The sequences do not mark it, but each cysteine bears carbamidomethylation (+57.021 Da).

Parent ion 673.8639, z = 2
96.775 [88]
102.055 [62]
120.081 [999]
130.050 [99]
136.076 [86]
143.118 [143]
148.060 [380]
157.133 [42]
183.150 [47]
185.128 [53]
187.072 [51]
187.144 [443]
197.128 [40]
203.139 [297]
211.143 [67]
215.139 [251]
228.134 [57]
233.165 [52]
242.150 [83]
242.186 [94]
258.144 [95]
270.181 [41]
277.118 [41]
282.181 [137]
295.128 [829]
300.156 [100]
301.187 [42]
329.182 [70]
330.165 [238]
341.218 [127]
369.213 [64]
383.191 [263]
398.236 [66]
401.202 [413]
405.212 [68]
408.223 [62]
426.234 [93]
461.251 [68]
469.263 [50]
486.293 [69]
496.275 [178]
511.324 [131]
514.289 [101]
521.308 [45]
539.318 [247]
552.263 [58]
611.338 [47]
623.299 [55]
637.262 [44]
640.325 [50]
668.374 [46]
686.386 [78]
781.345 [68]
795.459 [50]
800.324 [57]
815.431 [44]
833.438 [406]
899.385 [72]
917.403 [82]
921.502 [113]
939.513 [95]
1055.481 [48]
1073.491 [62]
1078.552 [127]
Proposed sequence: TIDALPLASGLFE 99%
Modified residues: none
Formula: C62H99N13O20
Calculated mass: 1345.7129 Da
Error: +0.2 ppm
Intensity explained: 74%
Bond coverage: 10 of 12
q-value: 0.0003
Neutral mass: 1345.713 Da
Specificity: one end was not made by the enzyme
Annotation:
96.775 [88] "none"
102.055 [62] "immonium E"
120.081 [999] "immonium F"
130.050 [99] "y(1)-H2O"
136.076 [86] "none"
143.118 [143] "none"
148.060 [380] "y(1)"
157.133 [42] "int AL-CO"
183.150 [47] "int LP-CO"
185.128 [53] "int AL"
187.072 [51] "int DA"
187.144 [443] "a(2)"
197.128 [40] "b(2)-H2O"
203.139 [297] "none"
211.143 [67] "int LP"
215.139 [251] "b(2)"
228.134 [57] "none"
233.165 [52] "none"
242.150 [83] "none"
242.186 [94] "none"
258.144 [95] "int SGL"
270.181 [41] "none"
277.118 [41] "y(2)-H2O"
282.181 [137] "int ALP"
295.128 [829] "y(2)"
300.156 [100] "int IDA"
301.187 [42] "none"
329.182 [70] "int LASG"
330.165 [238] "b(3)"
341.218 [127] "none"
369.213 [64] "int PLAS"
383.191 [263] "b(4)-H2O"
398.236 [66] "none"
401.202 [413] "b(4)"
405.212 [68] "int SGLF"
408.223 [62] "none"
426.234 [93] "int PLASG"
461.251 [68] "none"
469.263 [50] "none"
486.293 [69] "a(5)"
496.275 [178] "b(5)-H2O"
511.324 [131] "none"
514.289 [101] "b(5)"
521.308 [45] "none"
539.318 [247] "int PLASGL"
552.263 [58] "y(5)"
611.338 [47] "b(6)"
623.299 [55] "y(6)"
637.262 [44] "none"
640.325 [50] "none"
668.374 [46] "none"
686.386 [78] "none"
781.345 [68] "none"
795.459 [50] "b(8)"
800.324 [57] "none"
815.431 [44] "y(8)-H2O"
833.438 [406] "y(8)"
899.385 [72] "none"
917.403 [82] "none"
921.502 [113] "b(10)-H2O"
939.513 [95] "b(10)"
1055.481 [48] "none"
1073.491 [62] "none"
1078.552 [127] "none"

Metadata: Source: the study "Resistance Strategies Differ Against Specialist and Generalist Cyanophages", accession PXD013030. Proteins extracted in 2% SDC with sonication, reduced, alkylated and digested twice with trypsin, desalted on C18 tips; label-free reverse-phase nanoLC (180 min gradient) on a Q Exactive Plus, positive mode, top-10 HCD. Sample conditions: organism: Synechococcus; treatment: cyanophage infection. Enzyme used for proteolysis: trypsin. Acquired with HCD fragmentation.